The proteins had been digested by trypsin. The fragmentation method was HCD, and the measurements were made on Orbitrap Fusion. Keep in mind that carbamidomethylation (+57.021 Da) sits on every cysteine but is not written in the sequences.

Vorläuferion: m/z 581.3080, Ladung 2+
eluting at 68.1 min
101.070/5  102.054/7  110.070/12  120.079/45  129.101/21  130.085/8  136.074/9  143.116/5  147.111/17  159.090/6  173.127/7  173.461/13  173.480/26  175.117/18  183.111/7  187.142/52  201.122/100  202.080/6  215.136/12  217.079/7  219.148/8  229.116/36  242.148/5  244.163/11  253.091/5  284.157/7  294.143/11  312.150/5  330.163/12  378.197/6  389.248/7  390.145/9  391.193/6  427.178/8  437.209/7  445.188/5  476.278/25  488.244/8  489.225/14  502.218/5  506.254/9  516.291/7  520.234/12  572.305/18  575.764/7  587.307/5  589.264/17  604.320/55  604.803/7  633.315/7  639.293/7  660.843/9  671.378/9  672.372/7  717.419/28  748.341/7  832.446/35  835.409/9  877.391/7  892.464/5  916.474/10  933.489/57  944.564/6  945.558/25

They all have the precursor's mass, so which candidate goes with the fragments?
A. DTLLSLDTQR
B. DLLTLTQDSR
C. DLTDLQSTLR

C fits best.

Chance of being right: 99%
Peak identities: 175.117 -> y(1)+, 389.248 -> y(3)+, 476.278 -> y(4)+, 717.419 -> y(6)+, 832.446 -> y(7)+, 933.489 -> y(8)+, 229.116 -> b(2)+, 330.163 -> b(3)+, 445.188 -> b(4)+, 587.307 -> y(5)-NH3+, 916.474 -> y(8)-NH3+, 312.150 -> b(3)-H2O+, 427.178 -> b(4)-H2O+, 201.122 -> a(2)+, 101.070 -> imm. Q